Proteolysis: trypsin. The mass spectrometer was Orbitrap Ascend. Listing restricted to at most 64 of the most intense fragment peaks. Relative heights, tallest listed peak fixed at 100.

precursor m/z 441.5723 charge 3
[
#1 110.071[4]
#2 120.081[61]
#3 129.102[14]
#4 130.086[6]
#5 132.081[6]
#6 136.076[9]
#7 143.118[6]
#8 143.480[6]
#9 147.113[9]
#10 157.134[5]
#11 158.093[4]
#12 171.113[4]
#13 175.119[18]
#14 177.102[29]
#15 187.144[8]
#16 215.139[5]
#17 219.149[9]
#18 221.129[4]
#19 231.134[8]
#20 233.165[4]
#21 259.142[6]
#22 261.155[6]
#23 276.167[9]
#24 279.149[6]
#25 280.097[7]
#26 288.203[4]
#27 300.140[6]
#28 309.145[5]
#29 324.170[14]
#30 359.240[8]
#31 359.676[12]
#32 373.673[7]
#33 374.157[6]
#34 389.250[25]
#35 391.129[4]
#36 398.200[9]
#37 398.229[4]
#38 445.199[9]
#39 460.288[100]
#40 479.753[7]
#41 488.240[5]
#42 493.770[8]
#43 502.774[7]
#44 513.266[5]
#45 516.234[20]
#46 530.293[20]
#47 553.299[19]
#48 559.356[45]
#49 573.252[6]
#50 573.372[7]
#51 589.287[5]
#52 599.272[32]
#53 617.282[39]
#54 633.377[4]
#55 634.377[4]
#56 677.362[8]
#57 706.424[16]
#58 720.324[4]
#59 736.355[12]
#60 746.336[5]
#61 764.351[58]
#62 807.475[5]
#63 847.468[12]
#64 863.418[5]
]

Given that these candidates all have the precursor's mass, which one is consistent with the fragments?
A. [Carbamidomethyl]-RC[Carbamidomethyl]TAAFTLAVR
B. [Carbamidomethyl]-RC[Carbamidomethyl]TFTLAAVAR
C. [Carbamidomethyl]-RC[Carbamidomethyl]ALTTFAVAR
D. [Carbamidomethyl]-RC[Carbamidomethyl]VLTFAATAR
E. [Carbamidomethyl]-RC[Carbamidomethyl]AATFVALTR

The peptide is [Carbamidomethyl]-RC[Carbamidomethyl]AATFVALTR (E). The b and y ion matches total 7 for A, 2 for B, 3 for C, 2 for D and 14 for E.

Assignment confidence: 85%
Labelled peaks: 460.288: y4 | 120.081: imm(F) | 764.351: b6 | 559.356: y5 | 617.282: b5 | 599.272: b5-H2O | 389.250: y3 | 516.234: b4 | 175.119: y1 | 706.424: y6 | 736.355: a6 | 445.199: b3 | 276.167: y2 | 187.144: internal-LT-CO | 373.673: b6-H2O^2+ | 300.140: b5-H2O^2+ | 143.118: internal-VA-CO | 259.142: y2-NH3 | 374.157: b2 | 215.139: internal-LT | 589.287: a5 | 488.240: a4 | 863.418: b7 | 309.145: b5^2+ | 807.475: y7 | 746.336: b6-H2O | 158.093: y1-NH3 | 171.113: internal-VA